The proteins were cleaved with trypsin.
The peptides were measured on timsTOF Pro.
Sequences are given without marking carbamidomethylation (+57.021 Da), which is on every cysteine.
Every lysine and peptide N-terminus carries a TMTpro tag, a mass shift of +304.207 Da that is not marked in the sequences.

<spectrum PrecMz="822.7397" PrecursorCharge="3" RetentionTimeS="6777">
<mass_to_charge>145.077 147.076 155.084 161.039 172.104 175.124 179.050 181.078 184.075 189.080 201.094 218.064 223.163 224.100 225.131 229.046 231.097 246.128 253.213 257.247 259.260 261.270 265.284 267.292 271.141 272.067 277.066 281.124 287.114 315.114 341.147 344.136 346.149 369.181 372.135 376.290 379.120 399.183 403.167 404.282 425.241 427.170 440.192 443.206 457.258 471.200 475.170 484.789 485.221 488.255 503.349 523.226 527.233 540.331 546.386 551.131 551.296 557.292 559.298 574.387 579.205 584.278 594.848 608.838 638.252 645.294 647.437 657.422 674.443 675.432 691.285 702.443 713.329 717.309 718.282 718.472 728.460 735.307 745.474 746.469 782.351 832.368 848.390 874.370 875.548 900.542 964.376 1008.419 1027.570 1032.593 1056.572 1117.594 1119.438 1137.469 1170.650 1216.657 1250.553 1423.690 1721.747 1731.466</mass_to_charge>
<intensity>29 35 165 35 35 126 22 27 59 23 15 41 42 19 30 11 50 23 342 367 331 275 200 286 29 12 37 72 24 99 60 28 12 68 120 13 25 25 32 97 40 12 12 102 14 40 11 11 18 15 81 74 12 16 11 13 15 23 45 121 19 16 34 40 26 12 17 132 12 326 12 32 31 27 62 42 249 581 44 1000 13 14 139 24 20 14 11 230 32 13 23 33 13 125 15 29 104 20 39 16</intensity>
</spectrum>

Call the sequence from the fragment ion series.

The precursor is at m/z 822.7397, its charge is 3+, and its neutral mass is 2465.197 Da.

In the y series, reading runs from the C-terminus and begins at water plus a proton (19.018):
y 523.226: +504.208 = residues not identified by this step
y 638.252: +115.026 = D
y 735.307: +97.055 = P
y 848.390: +113.083 = L/I
y 1008.419: +160.029 = C(+57.02)
y 1137.469: +129.050 = E
y 1250.553: +113.084 = L/I
Gap between the last y ion and the whole peptide (MH+): 1215.65 = residues not identified by this step

b-ion series, N-terminus onward, starting at 1.007 (a proton):
b1 404.282: +403.275 = V with the terminal +304.21
b2 503.349: +99.067 = V
b3 574.387: +71.038 = A
b4 675.432: +101.045 = T
b5 746.469: +71.037 = A
b7 900.542: +154.073 = a gap, perhaps G + P
b9 1117.594: +217.052 = a gap, perhaps C(+57.02) + G
b10 1216.657: +99.063 = V

Putting the steps together: VVATA(154.073 Da)(217.052 Da)VLECLPD(504.208 Da). This is not a full sequence. L stands for leucine or isoleucine, which have the same mass.

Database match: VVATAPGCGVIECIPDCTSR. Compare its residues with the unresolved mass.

154.073 Da is PG, whose residues add up to 154.074.
217.052 Da is C(cam)G, whose residues add up to 217.052.
504.208 Da is C(cam)TSR, whose residues add up to 504.211.
Total: 2465.204 Da calculated, 2465.197 Da from the precursor.

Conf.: confident
Fragment annotation: b5 at 746.469; y6 at 735.307; b4 at 675.432; b5-H2O at 728.460; y8 at 1008.419; y7 at 848.390; b4-H2O at 657.422; y9 at 1137.469; b3 at 574.387; internal PGCG at 372.135; y10 at 1250.553; b1 at 404.282; b2 at 503.349; y4 at 523.226; y6-NH3 at 718.282; a5 at 718.472; internal PGCGV at 471.200; b9 at 1117.594; b10 at 1216.657; y5 at 638.252; a4 at 647.437; b7 at 900.542; a1 at 376.290; a3 at 546.386